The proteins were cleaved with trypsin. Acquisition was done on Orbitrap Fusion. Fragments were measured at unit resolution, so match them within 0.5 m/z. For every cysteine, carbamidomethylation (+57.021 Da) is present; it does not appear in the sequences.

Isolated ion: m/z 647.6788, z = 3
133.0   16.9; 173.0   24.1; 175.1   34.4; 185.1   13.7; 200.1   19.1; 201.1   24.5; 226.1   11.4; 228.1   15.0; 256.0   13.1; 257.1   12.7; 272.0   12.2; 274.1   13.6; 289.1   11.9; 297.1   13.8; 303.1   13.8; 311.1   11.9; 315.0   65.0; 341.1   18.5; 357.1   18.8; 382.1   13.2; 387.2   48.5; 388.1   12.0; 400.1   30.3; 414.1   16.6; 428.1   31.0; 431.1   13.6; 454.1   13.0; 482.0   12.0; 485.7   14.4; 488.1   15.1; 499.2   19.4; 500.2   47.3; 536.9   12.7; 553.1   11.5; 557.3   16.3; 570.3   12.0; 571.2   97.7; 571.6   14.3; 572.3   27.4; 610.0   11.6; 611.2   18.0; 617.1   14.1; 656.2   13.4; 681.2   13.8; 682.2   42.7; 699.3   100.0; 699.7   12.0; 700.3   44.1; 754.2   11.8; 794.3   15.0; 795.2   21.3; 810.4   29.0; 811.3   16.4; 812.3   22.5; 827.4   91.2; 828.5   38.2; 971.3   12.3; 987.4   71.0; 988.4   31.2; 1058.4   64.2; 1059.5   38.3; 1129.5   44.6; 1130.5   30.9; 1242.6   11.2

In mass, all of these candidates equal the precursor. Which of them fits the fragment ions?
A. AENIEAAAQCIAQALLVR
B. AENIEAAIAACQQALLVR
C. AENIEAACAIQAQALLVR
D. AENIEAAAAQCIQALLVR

It's B: AENIEAAIAACQQALLVR.

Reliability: high
Peak labels: 173.0 is a2, 175.1 is y1, 201.1 is b2, 274.1 is y2, 297.1 is b3-H2O, 315.0 is b3, 387.2 is y3, 388.1 is y3 isotope, 400.1 is a4, 414.1 is y7^2, 428.1 is b4, 500.2 is y4, 571.2 is y5, 611.2 is b6-NH3, 681.2 is b7-H2O, 682.2 is b7-NH3, 699.3 is y6 or b7, 794.3 is b8-H2O, 795.2 is b8-NH3, 810.4 is y7-NH3, 811.3 is y7-NH3 isotope, 812.3 is b8, 827.4 is y7, 828.5 is y7 isotope, 987.4 is y8, 988.4 is y8 isotope, 1058.4 is y9, 1059.5 is y9 isotope, 1129.5 is y10, 1130.5 is y10 isotope, 1242.6 is y11 or b12